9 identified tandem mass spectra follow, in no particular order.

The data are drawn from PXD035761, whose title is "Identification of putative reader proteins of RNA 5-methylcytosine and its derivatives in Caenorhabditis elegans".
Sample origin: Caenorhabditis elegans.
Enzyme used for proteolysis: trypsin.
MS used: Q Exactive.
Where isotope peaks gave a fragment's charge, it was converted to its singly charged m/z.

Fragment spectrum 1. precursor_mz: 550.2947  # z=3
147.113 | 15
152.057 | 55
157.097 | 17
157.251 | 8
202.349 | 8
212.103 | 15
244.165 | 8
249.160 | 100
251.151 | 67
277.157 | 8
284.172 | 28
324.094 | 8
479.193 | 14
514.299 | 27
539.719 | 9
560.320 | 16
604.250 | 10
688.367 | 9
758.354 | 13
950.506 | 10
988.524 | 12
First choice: YLGVLDNSVQLYHK (confidence 90%)
Chemical formula: C76H117N19O22; Bonds covered: 6 of 13
Labelled peaks: 147.113 (y1), 157.097 (GV internal), 249.160 (a2), 277.157 (b2), 284.172 (y2), 560.320 (y4), 688.367 (y5), 988.524 (y8)

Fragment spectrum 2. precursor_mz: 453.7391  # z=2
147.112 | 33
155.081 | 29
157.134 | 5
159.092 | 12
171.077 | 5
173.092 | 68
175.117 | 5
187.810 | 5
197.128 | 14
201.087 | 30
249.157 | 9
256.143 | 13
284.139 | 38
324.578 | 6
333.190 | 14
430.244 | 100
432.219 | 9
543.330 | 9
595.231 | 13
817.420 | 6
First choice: AEYLPWK (confidence 98%)
Chemical formula: C45H63N9O11; Bonds covered: 5 of 6; Organism: Caenorhabditis elegans
Labelled peaks: 147.112 (y1), 159.092 (W immonium), 173.092 (a2), 201.087 (b2), 256.143 (PW-CO internal), 284.139 (PW internal), 333.190 (y2), 430.244 (y3), 543.330 (y4), 817.420 (y6-H2O)

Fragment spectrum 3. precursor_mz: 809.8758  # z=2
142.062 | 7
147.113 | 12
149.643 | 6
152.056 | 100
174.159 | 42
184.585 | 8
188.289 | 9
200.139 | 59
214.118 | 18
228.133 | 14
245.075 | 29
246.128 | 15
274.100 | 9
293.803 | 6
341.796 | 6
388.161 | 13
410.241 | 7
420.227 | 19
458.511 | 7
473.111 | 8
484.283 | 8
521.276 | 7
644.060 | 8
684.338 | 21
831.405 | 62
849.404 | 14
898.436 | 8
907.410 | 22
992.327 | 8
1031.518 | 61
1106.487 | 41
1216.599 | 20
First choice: SADEGQTVFYTC(cam)LK (confidence 99%)
Chemical formula: C70H107N17O25S; Bonds covered: 8 of 13; Organism: Caenorhabditis elegans
Labelled peaks: 147.113 (y1), 274.100 (b3), 420.227 (y3), 521.276 (y4), 684.338 (y5), 831.405 (y6), 1031.518 (y8), 1216.599 (y10)

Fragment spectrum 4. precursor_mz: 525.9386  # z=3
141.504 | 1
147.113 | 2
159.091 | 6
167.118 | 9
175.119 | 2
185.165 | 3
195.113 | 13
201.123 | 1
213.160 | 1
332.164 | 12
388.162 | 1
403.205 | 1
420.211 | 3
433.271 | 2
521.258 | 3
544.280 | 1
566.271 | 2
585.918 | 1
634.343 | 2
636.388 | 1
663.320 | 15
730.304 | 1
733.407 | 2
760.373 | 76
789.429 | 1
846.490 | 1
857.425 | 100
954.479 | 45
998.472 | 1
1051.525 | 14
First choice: DQSYHVIVLTGSEK (confidence 90%)
Chemical formula: C69H110N18O24; Bonds covered: 6 of 13; Organism: Caenorhabditis elegans
Labelled peaks: 147.113 (y1), 420.211 (y4), 521.258 (y5), 634.343 (y6), 730.304 (b6), 733.407 (y7), 846.490 (y8)

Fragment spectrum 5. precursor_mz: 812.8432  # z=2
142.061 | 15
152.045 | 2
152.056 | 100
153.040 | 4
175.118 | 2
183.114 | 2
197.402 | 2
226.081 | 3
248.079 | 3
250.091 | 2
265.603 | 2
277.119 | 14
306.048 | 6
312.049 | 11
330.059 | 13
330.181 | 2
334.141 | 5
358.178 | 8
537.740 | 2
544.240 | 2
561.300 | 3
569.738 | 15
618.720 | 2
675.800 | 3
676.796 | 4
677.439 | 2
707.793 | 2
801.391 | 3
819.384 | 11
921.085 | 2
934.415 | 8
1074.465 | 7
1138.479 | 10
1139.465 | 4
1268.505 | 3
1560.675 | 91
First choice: (pyro)-QVFEGM(ox)DEEEREK (confidence 99%)
Chemical formula: C67H101N17O28S; Bonds covered: 7 of 12; Organism: Caenorhabditis elegans
Labelled peaks: 183.114 (a2), 330.181 (a3), 358.178 (b3), 537.740 (y9-CH4SO^2), 544.240 (b5), 561.300 (y4), 569.738 (y9^2), 675.800 (y11-CH4SO^2), 707.793 (y11^2), 819.384 (y6), 934.415 (y7), 1074.465 (y9-CH4SO), 1138.479 (y9)

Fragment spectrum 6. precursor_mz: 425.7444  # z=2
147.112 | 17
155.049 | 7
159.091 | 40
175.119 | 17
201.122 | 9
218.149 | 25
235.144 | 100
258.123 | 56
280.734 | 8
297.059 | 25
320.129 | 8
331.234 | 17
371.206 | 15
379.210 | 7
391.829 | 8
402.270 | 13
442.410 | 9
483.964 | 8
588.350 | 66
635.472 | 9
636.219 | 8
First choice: YVWAIAK (confidence 99%)
Chemical formula: C43H63N9O9; Bonds covered: 5 of 6; Organism: Caenorhabditis elegans
Labelled peaks: 147.112 (y1), 159.091 (W immonium), 201.122 (y2-NH3), 218.149 (y2), 235.144 (a2), 258.123 (WA internal), 331.234 (y3), 371.206 (WAI internal), 402.270 (y4), 588.350 (y5)

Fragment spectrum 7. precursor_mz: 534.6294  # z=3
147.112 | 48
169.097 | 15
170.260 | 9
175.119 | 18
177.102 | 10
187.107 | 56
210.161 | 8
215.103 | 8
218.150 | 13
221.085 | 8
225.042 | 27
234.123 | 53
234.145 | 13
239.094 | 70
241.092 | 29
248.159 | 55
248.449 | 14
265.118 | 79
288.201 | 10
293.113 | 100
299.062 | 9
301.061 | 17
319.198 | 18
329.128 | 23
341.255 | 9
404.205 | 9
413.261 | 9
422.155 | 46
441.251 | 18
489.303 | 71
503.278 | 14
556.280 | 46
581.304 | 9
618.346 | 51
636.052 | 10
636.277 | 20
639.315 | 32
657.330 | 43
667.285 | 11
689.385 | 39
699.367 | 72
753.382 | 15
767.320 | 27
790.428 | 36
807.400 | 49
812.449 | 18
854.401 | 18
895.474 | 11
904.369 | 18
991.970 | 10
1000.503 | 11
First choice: KVIQDDLTAEGLATK (confidence 99%)
Chemical formula: C69H120N18O25; Bonds covered: 9 of 14; Organism: Caenorhabditis elegans
Labelled peaks: 147.112 (y1), 210.161 (b2-H2O), 248.159 (y2), 319.198 (y3), 341.255 (b3), 489.303 (y5), 618.346 (y6), 689.385 (y7), 699.367 (b6), 790.428 (y8), 812.449 (b7)

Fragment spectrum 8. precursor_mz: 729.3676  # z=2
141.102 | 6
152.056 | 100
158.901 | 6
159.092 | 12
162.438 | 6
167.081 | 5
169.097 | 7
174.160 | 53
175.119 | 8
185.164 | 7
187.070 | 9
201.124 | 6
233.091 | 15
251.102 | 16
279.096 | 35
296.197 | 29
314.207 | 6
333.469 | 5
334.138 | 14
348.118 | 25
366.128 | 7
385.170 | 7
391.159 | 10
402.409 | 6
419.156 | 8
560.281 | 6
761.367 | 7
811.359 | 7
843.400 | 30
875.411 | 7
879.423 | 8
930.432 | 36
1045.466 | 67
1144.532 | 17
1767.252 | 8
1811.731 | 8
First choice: VTIVDSPSFSYSR (confidence 99%)
Chemical formula: C65H100N16O22; Bonds covered: 6 of 12; Organism: Caenorhabditis elegans
Labelled peaks: 175.119 (y1), 201.124 (b2), 296.197 (b3-H2O), 314.207 (b3), 843.400 (y7), 930.432 (y8), 1045.466 (y9), 1144.532 (y10)

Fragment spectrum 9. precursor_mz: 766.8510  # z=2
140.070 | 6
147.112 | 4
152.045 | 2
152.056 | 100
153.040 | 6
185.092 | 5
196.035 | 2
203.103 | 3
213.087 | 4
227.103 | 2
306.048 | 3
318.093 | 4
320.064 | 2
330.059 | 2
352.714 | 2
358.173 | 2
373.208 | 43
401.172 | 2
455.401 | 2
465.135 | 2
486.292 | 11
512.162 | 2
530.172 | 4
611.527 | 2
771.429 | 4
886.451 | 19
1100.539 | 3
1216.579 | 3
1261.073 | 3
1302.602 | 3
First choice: ETSDDVDADVLPEK (confidence 99%)
Chemical formula: C63H101N15O29; Bonds covered: 7 of 13; Organism: Caenorhabditis elegans
Labelled peaks: 147.112 (y1), 203.103 (a2), 213.087 (b2-H2O), 318.093 (SDD internal), 373.208 (y3), 486.292 (y4), 530.172 (b5-H2O), 771.429 (y7), 886.451 (y8), 1100.539 (y10), 1302.602 (y12)